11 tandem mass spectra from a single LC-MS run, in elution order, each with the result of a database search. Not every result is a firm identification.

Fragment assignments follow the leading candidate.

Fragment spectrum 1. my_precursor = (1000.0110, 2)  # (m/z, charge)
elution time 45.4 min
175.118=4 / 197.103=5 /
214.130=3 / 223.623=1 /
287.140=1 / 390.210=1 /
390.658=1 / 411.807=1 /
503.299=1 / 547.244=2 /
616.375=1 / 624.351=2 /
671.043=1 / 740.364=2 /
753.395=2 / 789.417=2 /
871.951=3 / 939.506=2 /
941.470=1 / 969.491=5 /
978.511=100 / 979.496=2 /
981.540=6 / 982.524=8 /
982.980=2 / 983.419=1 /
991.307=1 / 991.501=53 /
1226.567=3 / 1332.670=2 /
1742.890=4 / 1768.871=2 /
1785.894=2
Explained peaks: 175.118 y1, 390.210 y4, 503.299 y5, 616.375 y6, 1785.894 y16, 214.130 b2, 624.351 b6, 753.395 b7, 1768.871 y16-NH3, 197.103 b2-NH3, 740.364 b13-NH3 2+, 991.501 prec-NH3 2+
Peptide: GRPLAEESEQ[Deamidated]ERLLGGTR
How sure: 90%
Not ruled out: n/a
Modifications: deamidation on Q10; Neutral mass: 1998.007 Da

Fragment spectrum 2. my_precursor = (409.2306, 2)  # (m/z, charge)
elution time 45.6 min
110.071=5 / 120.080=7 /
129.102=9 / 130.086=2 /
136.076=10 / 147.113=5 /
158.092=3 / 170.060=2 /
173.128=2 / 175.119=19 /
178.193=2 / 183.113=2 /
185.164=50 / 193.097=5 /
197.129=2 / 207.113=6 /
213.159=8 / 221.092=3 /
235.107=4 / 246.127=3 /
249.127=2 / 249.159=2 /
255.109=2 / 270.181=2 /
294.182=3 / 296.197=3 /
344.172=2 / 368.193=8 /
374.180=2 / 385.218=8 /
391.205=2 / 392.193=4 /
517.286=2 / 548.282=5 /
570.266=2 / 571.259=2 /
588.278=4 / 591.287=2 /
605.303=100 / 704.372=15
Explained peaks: 175.119 y1, 385.218 y3, 548.282 y4, 605.303 y5, 704.372 y6, 213.159 b2, 270.181 b3, 158.092 y1-NH3, 255.109 y2-NH3, 368.193 y3-NH3, 588.278 y5-NH3, 185.164 a2, 193.097 internal GY-CO, 221.092 internal GY, 136.076 immonium Y
Peptide: LVGYLD[Dehydrated]R
How sure: 90%
Not ruled out: n/a
Modifications: dehydration on D6; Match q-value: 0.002; Neutral mass: 816.447 Da

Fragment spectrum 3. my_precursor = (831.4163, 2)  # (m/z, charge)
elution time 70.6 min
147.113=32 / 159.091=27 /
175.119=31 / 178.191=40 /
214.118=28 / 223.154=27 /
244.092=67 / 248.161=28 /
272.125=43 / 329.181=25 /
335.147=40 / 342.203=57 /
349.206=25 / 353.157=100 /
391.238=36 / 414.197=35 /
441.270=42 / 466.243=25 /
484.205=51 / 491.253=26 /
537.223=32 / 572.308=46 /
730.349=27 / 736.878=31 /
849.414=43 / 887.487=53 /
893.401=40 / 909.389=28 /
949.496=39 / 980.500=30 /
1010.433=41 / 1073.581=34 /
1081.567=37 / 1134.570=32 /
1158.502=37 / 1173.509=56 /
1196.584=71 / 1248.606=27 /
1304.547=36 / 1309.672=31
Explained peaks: 147.113 y1, 248.161 y2, 349.206 y3, 1081.567 y9, 1196.584 y10, 1309.672 y11, 353.157 b3, 466.243 b4, 849.414 y7-H2O, 335.147 b3-H2O, 159.091 immonium W
Peptide: SQHIN[Deamidated]TLGQFWTTK
How sure: 85%
Not ruled out: n/a
Modifications: deamidation on N5; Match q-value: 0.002; Neutral mass: 1660.818 Da

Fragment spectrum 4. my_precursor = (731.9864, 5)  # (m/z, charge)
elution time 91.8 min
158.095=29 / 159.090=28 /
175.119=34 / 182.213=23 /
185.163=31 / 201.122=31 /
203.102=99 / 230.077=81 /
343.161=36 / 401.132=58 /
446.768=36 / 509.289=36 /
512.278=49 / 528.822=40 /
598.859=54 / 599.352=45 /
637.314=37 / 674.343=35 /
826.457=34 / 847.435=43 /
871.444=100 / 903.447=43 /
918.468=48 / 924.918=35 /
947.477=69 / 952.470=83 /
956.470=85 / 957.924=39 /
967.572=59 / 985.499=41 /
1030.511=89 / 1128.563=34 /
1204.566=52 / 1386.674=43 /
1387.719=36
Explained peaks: 175.119 y1, 871.444 y7, 637.314 y10 2+, 1386.674 y11, 952.470 y16 2+, 1030.511 y18 2+, 598.859 b11 2+, 826.457 b16 2+, 158.095 y1-NH3
Peptide: VRKEVGEVSVLVNNAGVVSGHHLLEC[Carbamidomethyl]PDELIER selected as M+2
How sure: 90%
Not ruled out: n/a
Modifications: carbamidomethylation on C26; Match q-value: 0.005; Neutral mass: 3654.896 Da (M+2 peak)

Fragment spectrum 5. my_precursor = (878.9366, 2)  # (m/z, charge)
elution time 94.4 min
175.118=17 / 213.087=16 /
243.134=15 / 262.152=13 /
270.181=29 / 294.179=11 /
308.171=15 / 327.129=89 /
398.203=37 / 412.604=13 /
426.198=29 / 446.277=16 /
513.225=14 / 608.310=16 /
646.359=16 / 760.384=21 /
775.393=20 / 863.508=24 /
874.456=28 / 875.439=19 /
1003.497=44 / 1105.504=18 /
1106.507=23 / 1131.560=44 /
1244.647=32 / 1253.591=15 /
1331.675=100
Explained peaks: 175.118 y1, 262.152 y2, 446.277 y4, 646.359 y6, 775.393 y7, 874.456 y8, 1003.497 y9, 1131.560 y10, 1244.647 y11, 1331.675 y12, 213.087 b2, 327.129 b3, 426.198 b4, 513.225 b5, 608.310 b6-H2O, 398.203 a4
Peptide: PDNVSLQEVEAEALSR
How sure: 99%
Not ruled out: n/a
Modifications: none; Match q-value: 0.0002; Neutral mass: 1755.859 Da; Specificity: one end was not made by the enzyme

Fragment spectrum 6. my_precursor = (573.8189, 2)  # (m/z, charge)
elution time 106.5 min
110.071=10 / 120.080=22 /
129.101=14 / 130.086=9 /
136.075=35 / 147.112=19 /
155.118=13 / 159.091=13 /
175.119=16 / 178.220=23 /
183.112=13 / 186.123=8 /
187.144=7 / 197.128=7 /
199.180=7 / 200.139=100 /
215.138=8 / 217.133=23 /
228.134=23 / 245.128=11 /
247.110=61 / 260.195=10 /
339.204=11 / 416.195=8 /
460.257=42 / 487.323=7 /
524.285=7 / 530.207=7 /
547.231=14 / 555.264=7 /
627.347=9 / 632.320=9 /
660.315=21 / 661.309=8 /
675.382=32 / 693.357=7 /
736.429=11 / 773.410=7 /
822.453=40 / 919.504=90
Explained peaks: 147.112 y1, 260.195 y2, 487.323 y4, 675.382 y6, 822.453 y7, 919.504 y8, 460.257 y8 2+, 228.134 b2, 660.315 b6, 129.101 y1-H2O, 130.086 y1-NH3, 200.139 a2, 632.320 a6, 217.133 internal PF-CO, 245.128 internal PF, 416.195 internal GMNI, 547.231 internal PFGMN, 120.080 immonium F
Peptide: NLPFGMNIIK
How sure: 99%
Not ruled out: n/a
Modifications: none; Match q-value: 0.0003; Neutral mass: 1145.623 Da; Specificity: one end was not made by the enzyme

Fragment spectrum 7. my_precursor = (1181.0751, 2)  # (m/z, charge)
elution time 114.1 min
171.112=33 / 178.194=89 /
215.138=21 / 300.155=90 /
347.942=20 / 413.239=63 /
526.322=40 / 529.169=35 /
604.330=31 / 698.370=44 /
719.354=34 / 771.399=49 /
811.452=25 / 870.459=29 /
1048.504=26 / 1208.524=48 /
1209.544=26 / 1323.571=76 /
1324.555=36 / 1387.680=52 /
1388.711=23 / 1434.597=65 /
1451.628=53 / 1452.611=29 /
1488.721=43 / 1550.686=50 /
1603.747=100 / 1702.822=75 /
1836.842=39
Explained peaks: 604.330 y5, 719.354 y6, 1048.504 y9, 1323.571 y11, 1451.628 y12, 1550.686 y13, 171.112 b2, 300.155 b3, 413.239 b4, 526.322 b5, 698.370 b7, 811.452 b8, 1434.597 y12-NH3
Peptide: AVELLGDIVQN[Deamidated]C[Carbamidomethyl]SLEDSQIEK
How sure: 98%
Not ruled out: n/a
Modifications: deamidation on N11 and carbamidomethylation on C12; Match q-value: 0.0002; Neutral mass: 2360.136 Da

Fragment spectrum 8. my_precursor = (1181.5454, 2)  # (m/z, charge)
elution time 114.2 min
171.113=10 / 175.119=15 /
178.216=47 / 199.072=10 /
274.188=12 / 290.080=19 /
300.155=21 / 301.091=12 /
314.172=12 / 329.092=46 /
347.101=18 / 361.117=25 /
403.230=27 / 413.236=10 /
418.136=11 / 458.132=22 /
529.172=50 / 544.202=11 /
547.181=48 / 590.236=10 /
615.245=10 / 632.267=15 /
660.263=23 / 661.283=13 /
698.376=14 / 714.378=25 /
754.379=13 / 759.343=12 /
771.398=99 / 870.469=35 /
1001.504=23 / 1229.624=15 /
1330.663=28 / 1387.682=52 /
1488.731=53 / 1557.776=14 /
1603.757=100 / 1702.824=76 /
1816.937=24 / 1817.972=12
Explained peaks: 175.119 y1, 274.188 y2, 403.230 y3, 714.378 y6, 771.398 y7, 870.469 y8, 1001.504 y9, 1229.624 y11, 1330.663 y12, 1387.682 y13, 1488.731 y14, 1603.757 y15, 1702.824 y16, 347.101 b3, 547.181 b5, 660.263 b6, 759.343 b7, 754.379 y7-NH3, 329.092 b3-H2O, 458.132 b4-H2O, 529.172 b5-H2O, 632.267 a6, 290.080 internal C[Carbamidomethyl]E, 314.172 internal EAI, 361.117 internal C[Carbamidomethyl]EA, 413.236 internal EAIV, 418.136 internal GC[Carbamidomethyl]EA
Peptide: EGC[Carbamidomethyl]EAIVDTGTS[Formyl]LMVGPVDEVR
How sure: 85%
Not ruled out: n/a
Modifications: carbamidomethylation on C3 and formylation on S12; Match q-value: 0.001; Neutral mass: 2361.076 Da

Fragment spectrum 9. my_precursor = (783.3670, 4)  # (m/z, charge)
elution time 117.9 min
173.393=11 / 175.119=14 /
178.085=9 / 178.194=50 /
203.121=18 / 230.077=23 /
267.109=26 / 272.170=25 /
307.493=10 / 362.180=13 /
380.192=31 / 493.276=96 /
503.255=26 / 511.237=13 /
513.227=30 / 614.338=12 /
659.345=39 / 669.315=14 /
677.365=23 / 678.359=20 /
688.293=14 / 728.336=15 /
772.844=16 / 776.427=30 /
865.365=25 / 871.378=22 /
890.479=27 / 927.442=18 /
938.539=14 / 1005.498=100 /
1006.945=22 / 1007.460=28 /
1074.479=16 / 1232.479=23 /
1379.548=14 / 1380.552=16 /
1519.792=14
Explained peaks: 1232.479 y10, 1379.548 y11, 871.378 y15 2+, 1006.945 y18 2+, 267.109 b2, 380.192 b3, 493.276 b4, 677.365 b6, 776.427 b7, 890.479 b8, 1005.498 b9, 503.255 b9 2+, 362.180 b3-H2O, 659.345 b6-H2O, 230.077 internal ND, 513.227 internal PSVND, 1380.552 y11 isotope
Peptide: HELLPSVNDITAVGPAHFYATNDHYFSD
How sure: 90%
Not ruled out: n/a
Modifications: none; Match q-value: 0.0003; Neutral mass: 3129.439 Da; Specificity: one end was not made by the enzyme

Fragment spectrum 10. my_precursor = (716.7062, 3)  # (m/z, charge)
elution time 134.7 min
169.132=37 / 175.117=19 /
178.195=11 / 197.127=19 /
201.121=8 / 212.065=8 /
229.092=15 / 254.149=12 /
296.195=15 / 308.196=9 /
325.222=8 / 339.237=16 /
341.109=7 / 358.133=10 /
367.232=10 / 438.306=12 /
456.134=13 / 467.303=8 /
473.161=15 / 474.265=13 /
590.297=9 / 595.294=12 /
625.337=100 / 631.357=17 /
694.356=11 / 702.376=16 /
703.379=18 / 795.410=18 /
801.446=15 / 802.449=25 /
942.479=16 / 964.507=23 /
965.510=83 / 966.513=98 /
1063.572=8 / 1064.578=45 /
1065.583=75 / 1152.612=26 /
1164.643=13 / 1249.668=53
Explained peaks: 175.117 y1, 595.294 y5, 694.356 y6, 795.410 y7, 942.479 y8, 1152.612 y10, 1249.668 y11, 625.337 y11 2+, 229.092 b2, 358.133 b3, 473.161 b4, 212.065 b2-NH3, 341.109 b3-NH3, 456.134 b4-NH3, 308.196 internal IPP
Peptide: NNEDISIIPPLFTVSVD[Dehydrated]HR
How sure: 70%
Not ruled out: NNEDISIIPPLFTVS[Dehydrated]VDHR (20%)
Same sequence; the site is what is uncertain.
Neutral mass: 2147.097 Da

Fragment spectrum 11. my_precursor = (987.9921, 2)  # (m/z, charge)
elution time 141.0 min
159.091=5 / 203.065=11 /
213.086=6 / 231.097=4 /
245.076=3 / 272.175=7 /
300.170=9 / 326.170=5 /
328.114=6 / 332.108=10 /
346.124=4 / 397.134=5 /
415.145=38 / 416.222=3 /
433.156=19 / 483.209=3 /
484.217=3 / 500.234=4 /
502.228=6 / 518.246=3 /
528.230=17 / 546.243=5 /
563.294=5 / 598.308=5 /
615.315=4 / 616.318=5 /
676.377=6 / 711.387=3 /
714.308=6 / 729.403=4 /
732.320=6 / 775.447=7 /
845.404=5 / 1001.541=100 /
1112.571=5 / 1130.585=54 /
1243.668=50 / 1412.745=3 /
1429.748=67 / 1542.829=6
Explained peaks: 272.175 y2, 416.222 y4, 563.294 y5, 676.377 y6, 775.447 y7, 1001.541 y9, 1130.585 y10, 1243.668 y11, 1429.748 y12, 1542.829 y13, 203.065 b2, 332.108 b3, 433.156 b4, 546.243 b5, 732.320 b6, 845.404 b7, 1112.571 y10-H2O, 415.145 b4-H2O, 528.230 b5-H2O, 714.308 b6-H2O, 518.246 a5, 213.086 internal ET-H2O, 231.097 internal ET, 245.076 internal DE, 300.170 internal IW, 326.170 internal PEV, 328.114 internal DET-H2O, 346.124 internal DET, 159.091 immonium W
Peptide: SDETIWLEPEVLFSGPR
How sure: 99%
Not ruled out: n/a
Modifications: none; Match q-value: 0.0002; Neutral mass: 1973.970 Da; Specificity: one end was not made by the enzyme

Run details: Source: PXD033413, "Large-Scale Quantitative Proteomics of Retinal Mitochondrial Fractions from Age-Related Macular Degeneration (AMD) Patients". Sample species: Homo sapiens. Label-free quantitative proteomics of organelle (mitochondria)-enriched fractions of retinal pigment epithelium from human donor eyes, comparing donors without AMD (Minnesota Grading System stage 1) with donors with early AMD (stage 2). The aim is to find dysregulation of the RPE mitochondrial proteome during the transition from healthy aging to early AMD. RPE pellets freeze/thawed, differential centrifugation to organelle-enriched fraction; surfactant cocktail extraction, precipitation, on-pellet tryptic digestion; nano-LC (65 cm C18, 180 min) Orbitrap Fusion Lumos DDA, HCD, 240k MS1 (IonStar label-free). Conditions of this sample: material: retinal pigment epithelium, organelle-enriched fraction; clinical group: early AMD (Minnesota Grading System stage 2). The proteins were cleaved with trypsin. Note that the instrument was Orbitrap Fusion Lumos.